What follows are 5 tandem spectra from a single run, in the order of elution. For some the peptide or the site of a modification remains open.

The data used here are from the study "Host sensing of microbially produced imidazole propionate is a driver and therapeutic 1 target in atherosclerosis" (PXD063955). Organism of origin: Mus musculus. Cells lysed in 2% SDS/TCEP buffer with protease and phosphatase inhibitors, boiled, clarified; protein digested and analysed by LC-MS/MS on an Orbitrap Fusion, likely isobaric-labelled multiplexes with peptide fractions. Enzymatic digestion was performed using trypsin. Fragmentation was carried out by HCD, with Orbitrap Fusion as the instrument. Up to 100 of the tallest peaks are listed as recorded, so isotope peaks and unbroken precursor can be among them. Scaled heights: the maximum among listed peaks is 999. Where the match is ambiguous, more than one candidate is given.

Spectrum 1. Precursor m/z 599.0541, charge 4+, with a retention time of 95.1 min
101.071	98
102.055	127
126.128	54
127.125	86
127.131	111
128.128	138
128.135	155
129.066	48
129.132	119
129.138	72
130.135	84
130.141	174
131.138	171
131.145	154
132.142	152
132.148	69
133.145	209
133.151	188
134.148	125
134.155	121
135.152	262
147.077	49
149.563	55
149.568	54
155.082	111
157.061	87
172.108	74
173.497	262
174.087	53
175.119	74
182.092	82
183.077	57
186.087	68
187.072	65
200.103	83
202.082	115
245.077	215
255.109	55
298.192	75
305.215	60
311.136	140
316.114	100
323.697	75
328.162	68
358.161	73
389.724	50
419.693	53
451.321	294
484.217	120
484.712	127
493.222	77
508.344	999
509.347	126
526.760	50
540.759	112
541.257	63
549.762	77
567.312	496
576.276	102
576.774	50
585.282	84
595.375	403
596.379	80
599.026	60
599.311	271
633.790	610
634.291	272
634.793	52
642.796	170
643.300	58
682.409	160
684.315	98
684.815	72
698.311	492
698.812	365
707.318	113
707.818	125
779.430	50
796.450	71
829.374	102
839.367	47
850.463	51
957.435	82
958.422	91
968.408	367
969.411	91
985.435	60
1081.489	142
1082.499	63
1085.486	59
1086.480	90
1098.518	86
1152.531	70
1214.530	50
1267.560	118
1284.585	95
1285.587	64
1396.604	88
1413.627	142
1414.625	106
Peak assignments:
mz,ion
101.071,a1
102.055,imm(E)
126.128,reporter ion
127.125,reporter ion
127.131,reporter ion
128.128,reporter ion
128.135,reporter ion
129.132,reporter ion
129.138,reporter ion
130.135,reporter ion
130.141,reporter ion
131.138,reporter ion
131.145,reporter ion
132.142,reporter ion
132.148,reporter ion
133.145,reporter ion
133.151,reporter ion
134.148,reporter ion
134.155,reporter ion
135.152,reporter ion
172.108,a2
174.087,int NS-CO
182.092,b2-H2O
183.077,b2-NH3
186.087,int AN
187.072,int AD
200.103,b2
202.082,int NS
245.077,int DE
298.192,y3²⁺
305.215,intact tag
311.136,b3-NH3
316.114,int ADE
328.162,b3
358.161,int DEL
389.724,y5-H2O²⁺
419.693,b7-H2O²⁺
451.321,y1
484.217,b8-H2O²⁺
484.712,b8-NH3²⁺
493.222,b8²⁺
508.344,y2
509.347,y2 iso1
540.759,b9-H2O²⁺
541.257,b9-H2O²⁺ iso1
549.762,b9²⁺
576.276,b10-H2O²⁺
576.774,b10-H2O²⁺ iso1
585.282,b10²⁺
595.375,y3
596.379,y3 iso1
633.790,b11-H2O²⁺
634.291,b11-H2O²⁺ iso1
634.793,b11-H2O²⁺ iso2
642.796,b11²⁺
643.300,b11²⁺ iso1
682.409,y4
698.311,b12-H2O²⁺
698.812,b12-H2O²⁺ iso1
707.318,b12²⁺
707.818,b12²⁺ iso1
779.430,y5-NH3
796.450,y5
839.367,b7-NH3
850.463,y6-NH3
957.435,a8
968.408,b8-NH3
969.411,b8-NH3 iso1
985.435,b8
1081.489,b9-NH3
1082.499,b9-NH3 iso1
1098.518,b9
1152.531,b10-NH3
1267.560,b11-NH3
1284.585,b11
1285.587,b11 iso1
1396.604,b12-NH3
1413.627,b12
1414.625,b12 iso1
Match: QAQQERDELADEIANSSGK(tmtpro)
Certainty: 99%
Chemical formula: C91[13C]7H162N28[15N]2O39 | Theoretical neutral mass: 2392.1791 Da | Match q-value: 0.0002 | Protein match: Myosin-9 (Myh9, Q8VDD5) | Location: 1698-1716 | Order taken from the database: Q1-A2, Q4-E8, I13-A14

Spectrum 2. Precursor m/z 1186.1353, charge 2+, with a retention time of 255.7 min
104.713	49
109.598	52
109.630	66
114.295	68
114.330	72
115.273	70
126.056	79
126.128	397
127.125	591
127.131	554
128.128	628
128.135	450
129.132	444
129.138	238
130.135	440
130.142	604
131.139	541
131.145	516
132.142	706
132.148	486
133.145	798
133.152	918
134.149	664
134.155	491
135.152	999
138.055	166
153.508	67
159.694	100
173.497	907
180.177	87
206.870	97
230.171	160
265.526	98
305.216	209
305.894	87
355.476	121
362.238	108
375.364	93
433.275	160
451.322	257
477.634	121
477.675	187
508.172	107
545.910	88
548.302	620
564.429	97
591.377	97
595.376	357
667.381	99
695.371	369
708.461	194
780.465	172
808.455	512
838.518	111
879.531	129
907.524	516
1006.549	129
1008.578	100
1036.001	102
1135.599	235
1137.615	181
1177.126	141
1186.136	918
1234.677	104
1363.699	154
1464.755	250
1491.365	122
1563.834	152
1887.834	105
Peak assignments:
mz,ion
126.128,reporter ion
127.125,reporter ion
127.131,reporter ion
128.128,reporter ion
128.135,reporter ion
129.132,reporter ion
129.138,reporter ion
130.135,reporter ion
130.142,reporter ion
131.139,reporter ion
131.145,reporter ion
132.142,reporter ion
132.148,reporter ion
133.145,reporter ion
133.152,reporter ion
134.149,reporter ion
134.155,reporter ion
135.152,reporter ion
305.216,intact tag
362.238,b1
433.275,b2
451.322,y1
548.302,b3
595.376,y3
667.381,a4
695.371,b4
708.461,y4
780.465,a5
808.455,b5
879.531,a6
907.524,b6
1006.549,y8
1008.578,b7
1135.599,y9
1137.615,b8
1177.126,parent-H2O²⁺
1186.136,parent²⁺
1363.699,y11
1464.755,y12
1563.834,y13
Match: (tmtpro)-GADFLVTEVEN(-nh3)GGSLGSK(tmtpro)
Certainty: 70%

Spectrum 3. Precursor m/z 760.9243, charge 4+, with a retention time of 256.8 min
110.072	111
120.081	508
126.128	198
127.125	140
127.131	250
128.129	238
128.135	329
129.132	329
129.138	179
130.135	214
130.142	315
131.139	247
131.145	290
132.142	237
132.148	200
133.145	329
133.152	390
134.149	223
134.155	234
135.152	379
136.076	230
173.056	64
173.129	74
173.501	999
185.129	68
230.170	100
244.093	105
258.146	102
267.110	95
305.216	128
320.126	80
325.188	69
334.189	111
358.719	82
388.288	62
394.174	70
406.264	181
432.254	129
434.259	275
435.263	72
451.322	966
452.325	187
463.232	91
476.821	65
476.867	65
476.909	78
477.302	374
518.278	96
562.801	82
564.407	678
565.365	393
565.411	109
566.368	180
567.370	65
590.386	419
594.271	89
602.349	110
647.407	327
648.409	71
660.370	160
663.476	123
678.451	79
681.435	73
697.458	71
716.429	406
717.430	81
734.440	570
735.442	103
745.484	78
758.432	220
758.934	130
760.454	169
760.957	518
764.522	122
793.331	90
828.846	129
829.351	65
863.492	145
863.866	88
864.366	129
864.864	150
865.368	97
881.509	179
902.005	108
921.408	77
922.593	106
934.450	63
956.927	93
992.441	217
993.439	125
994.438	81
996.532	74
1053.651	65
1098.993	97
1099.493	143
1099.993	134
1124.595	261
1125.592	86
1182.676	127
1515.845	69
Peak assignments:
mz,ion
110.072,imm(H)
120.081,imm(F)
126.128,reporter ion
127.125,reporter ion
127.131,reporter ion
128.129,reporter ion
128.135,reporter ion
129.132,reporter ion
129.138,reporter ion
130.135,reporter ion
130.142,reporter ion
131.139,reporter ion
131.145,reporter ion
132.142,reporter ion
132.148,reporter ion
133.145,reporter ion
133.152,reporter ion
134.149,reporter ion
134.155,reporter ion
135.152,reporter ion
173.056,int N(deam)G
185.129,int AI
244.093,int N(deam)GA
258.146,int IGS
267.110,int HE
305.216,intact tag
320.126,int FN(deam)G
334.189,int PVH
406.264,b1
451.322,y1
452.325,y1 iso1
463.232,int PVHE
477.302,b2
564.407,y2
565.411,y2 iso1
590.386,b3
594.271,int PVHEM
647.407,b4
648.409,b4 iso1
660.370,y9²⁺
663.476,y3
716.429,b5-H2O
717.430,b5-H2O iso1
734.440,b5
735.442,b5 iso1
758.432,y11²⁺
758.934,y11²⁺ iso1
764.522,y4
863.492,b6-H2O
881.509,b6
902.005,y14²⁺
922.593,y6
996.532,b7
1124.595,b9
1125.592,b9 iso1
1182.676,y8
1515.845,y11
Match: (tmtpro)-TAIGSFN(deam)GALSTVPVHEMGTTVIK(tmtpro) selected as M+1
Certainty: 90%
Chemical formula: C123[13C]14H225N29[15N]4O41S | Theoretical neutral mass: 3038.6608 Da | Order taken from the database: G8-A9, S11-V13, P14-V15, E17-M18, G19-T20

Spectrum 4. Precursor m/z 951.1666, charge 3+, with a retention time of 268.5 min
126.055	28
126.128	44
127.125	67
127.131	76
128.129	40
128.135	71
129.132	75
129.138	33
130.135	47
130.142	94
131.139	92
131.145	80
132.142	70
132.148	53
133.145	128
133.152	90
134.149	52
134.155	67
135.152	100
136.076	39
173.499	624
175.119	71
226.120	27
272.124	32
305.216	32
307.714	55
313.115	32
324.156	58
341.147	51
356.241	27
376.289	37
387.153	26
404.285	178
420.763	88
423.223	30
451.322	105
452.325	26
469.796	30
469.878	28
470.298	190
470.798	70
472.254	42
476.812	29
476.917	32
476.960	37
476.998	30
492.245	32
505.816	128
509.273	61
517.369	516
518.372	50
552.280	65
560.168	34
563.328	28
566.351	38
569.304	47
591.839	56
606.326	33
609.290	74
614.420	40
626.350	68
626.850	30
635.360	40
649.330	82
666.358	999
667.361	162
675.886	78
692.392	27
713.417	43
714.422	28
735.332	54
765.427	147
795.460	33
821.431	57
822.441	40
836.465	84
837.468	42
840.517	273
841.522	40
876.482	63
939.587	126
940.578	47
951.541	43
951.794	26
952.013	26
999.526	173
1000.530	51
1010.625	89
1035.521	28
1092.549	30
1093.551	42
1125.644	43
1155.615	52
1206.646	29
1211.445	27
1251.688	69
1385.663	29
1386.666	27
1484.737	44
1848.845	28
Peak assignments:
mz,ion
126.128,reporter ion
127.125,reporter ion
127.131,reporter ion
128.129,reporter ion
128.135,reporter ion
129.132,reporter ion
129.138,reporter ion
130.135,reporter ion
130.142,reporter ion
131.139,reporter ion
131.145,reporter ion
132.142,reporter ion
132.148,reporter ion
133.145,reporter ion
133.152,reporter ion
134.149,reporter ion
134.155,reporter ion
135.152,reporter ion
136.076,imm(Y)
305.216,intact tag
451.322,y1
452.325,y1 iso1
566.351,y2
692.392,b4
713.417,y3
714.422,y3 iso1
821.431,b5
822.441,b5 iso1
876.482,y4
1035.521,b7
1092.549,b8
1093.551,b8 iso1
Match: (tmtpro)-GTTQEVDGLSQTDGPLAYFDK(tmtpro) selected as M+1
Certainty: 90%
Chemical formula: C113[13C]14H198N26[15N]4O43 | Theoretical neutral mass: 2849.4580 Da | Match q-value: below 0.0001 | Protein match: Phospholipid-transporting ATPase 11C (Atp11c, Q9QZW0) | Location: 433-453 | Order taken from the database: G1-Q4, V6-D7, L9-A17

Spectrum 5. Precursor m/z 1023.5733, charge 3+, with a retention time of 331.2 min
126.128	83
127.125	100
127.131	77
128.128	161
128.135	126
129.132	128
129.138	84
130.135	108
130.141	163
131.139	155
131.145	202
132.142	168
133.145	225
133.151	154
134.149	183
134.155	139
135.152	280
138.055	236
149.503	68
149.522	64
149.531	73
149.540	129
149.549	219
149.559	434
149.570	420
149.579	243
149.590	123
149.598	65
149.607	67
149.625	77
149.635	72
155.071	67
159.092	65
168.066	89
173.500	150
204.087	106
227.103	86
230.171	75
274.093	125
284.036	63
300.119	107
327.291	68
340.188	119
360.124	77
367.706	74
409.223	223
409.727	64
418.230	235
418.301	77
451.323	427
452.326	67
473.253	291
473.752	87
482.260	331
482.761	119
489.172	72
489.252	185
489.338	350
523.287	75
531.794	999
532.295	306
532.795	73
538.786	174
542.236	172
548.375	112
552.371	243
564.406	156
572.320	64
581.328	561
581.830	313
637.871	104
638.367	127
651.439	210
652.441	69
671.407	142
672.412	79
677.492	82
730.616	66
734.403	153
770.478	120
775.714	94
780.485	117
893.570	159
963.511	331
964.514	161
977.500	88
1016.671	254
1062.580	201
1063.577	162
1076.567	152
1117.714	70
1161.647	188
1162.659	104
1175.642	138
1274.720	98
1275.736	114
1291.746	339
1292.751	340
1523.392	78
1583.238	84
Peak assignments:
mz,ion
126.128,reporter ion
127.125,reporter ion
127.131,reporter ion
128.128,reporter ion
128.135,reporter ion
129.132,reporter ion
129.138,reporter ion
130.135,reporter ion
130.141,reporter ion
131.139,reporter ion
131.145,reporter ion
132.142,reporter ion
133.145,reporter ion
133.151,reporter ion
134.149,reporter ion
134.155,reporter ion
135.152,reporter ion
300.119,int PSD
418.301,b1
451.323,y1
452.326,y1 iso1
552.371,y2
637.871,y9-NH3²⁺
638.367,y9-NH3²⁺ iso1
651.439,y3
652.441,y3 iso1
734.403,b4
780.485,y4
893.570,y5
963.511,b6
964.514,b6 iso1
1062.580,b7
1063.577,b7 iso1
1161.647,b8
1162.659,b8 iso1
1291.746,y9
1292.751,y9 iso1
Match: (tmtpro)-LN(deam)SNTQVVLLSATMPSDVLEVTK(tmtpro)
Certainty: 50%
Other contenders: (tmtpro)-LNSN(deam)TQVVLLSATMPSDVLEVTK(tmtpro) - 50%
Protein match: Eukaryotic initiation factor 4A-I (Eif4a1, P60843) | Location: 203-225